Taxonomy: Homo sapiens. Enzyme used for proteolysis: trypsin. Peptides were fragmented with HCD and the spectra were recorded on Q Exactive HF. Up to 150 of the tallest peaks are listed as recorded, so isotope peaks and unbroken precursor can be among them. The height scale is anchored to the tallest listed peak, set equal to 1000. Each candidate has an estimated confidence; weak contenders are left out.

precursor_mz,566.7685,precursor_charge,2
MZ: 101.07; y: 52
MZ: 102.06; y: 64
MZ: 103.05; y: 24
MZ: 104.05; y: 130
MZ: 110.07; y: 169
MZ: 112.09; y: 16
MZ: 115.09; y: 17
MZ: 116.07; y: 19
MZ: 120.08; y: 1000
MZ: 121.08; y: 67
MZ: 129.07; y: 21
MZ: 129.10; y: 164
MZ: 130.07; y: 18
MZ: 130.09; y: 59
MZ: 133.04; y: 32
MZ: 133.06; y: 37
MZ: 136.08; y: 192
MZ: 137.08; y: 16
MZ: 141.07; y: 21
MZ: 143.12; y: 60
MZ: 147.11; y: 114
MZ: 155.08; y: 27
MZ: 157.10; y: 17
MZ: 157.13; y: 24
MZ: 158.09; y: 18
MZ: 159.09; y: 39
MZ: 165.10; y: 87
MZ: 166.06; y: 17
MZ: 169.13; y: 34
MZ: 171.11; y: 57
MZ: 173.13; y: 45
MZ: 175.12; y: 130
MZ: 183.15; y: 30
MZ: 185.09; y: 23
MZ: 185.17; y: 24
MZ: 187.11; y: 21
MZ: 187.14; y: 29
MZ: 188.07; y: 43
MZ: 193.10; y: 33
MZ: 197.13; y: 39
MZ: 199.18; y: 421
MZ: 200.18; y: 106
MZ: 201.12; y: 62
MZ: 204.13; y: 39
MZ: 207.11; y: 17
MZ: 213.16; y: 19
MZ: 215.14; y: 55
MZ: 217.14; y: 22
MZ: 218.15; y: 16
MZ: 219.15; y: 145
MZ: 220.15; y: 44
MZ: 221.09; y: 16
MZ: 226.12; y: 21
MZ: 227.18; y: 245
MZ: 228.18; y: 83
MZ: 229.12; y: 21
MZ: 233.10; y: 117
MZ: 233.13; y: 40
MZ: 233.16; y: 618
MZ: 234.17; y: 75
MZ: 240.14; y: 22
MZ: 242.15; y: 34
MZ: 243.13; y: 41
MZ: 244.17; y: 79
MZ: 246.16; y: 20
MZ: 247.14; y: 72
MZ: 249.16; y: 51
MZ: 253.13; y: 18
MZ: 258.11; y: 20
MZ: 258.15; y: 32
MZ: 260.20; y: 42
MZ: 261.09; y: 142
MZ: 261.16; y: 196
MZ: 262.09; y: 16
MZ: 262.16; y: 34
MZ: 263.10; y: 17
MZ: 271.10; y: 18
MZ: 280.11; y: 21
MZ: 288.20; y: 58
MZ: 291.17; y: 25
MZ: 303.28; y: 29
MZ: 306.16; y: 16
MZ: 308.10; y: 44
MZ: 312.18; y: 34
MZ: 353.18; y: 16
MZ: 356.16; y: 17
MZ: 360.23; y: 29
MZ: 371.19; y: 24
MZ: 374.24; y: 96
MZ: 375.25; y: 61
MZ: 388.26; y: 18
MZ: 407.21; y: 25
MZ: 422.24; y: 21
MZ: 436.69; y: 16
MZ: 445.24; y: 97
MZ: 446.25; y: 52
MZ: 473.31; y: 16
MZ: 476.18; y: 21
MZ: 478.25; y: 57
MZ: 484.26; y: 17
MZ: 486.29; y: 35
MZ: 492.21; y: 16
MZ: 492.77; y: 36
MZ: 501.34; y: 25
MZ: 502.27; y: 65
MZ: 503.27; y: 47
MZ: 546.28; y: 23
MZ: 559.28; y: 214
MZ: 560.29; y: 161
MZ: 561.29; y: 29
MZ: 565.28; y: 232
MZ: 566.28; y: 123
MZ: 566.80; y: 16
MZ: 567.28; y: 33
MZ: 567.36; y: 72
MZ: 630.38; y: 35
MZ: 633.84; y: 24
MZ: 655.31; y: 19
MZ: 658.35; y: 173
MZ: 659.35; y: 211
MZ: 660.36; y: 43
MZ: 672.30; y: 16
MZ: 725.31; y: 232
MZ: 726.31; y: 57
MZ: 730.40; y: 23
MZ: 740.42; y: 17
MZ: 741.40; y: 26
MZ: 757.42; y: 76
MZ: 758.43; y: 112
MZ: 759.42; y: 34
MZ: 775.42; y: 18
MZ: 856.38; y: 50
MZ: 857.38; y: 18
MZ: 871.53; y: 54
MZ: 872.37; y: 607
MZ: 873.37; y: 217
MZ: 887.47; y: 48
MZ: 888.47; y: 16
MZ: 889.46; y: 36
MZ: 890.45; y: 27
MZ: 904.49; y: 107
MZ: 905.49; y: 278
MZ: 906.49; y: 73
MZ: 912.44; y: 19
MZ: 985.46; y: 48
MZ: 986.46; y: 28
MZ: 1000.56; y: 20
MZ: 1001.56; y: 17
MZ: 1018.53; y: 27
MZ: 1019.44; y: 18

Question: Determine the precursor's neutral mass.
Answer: 1131.522 Da, the result of (m/z minus 1.00728) times 2.

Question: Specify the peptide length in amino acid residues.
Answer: The peptide is 9 residues long.

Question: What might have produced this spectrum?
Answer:
- FIFC[Carbamidomethyl]SATMR [very high]

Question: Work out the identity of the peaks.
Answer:
  175.12 y1
  306.16 y2
  407.21 y3
  478.25 y4
  725.31 y6
  872.37 y7
  436.69 y7++
  985.46 y8
  261.16 b2
  158.09 y1-NH3
  233.16 a2
  104.05 immonium M
  112.09 immonium R-NH3
  120.08 immonium F
  133.04 immonium C(cam)
  121.08 immonium F isotope
  234.17 a2 isotope
  262.16 b2 isotope
  726.31 y6 isotope
  873.37 y7 isotope
  986.46 y8 isotope
Likely co-fragmented peptide: IIFVVGGPGSGK, 2+, precursor 565.83. Ions: y1 147.11, y2 204.13, b2 227.18, y3 291.17, b3 374.24, y5 445.24, b4 473.31, y6 502.27, y7 559.28, y8 658.35, y9 757.42, y10 904.49